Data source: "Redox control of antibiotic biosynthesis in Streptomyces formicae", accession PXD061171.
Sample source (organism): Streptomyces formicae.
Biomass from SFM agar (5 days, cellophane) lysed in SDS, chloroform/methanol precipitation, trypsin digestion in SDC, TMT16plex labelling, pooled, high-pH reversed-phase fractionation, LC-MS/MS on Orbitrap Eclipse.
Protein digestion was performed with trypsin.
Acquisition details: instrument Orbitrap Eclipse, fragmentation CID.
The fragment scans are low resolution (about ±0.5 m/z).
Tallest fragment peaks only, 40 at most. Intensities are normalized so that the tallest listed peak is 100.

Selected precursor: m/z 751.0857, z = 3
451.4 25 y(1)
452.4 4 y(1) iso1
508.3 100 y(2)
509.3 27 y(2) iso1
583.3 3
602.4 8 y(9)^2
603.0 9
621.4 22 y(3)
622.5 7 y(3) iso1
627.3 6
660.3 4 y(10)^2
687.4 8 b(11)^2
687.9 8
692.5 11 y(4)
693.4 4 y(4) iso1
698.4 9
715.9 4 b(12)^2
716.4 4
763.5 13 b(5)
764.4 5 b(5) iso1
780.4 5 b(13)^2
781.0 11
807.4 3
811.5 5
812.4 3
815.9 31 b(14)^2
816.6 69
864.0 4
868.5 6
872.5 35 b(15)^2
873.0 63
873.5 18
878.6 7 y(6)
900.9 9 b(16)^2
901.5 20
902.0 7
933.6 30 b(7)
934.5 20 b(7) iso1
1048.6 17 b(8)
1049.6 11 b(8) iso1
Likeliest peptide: [TMTpro]-SGNTVGIDPDLGEALGK[TMTpro] (almost certain, 99%)
PTMs: a TMTpro tag on the N-terminus and a TMTpro tag on K17
Precursor mass error: -0.0 ppm
Share of listed intensity explained: 62%
Cleavages seen: 9 of 16
From protein: Putative arginine/ornithine binding protein (KY5_5402c, A0A291QF40)
Location: 84-100
Neutral mass: 2250.235 Da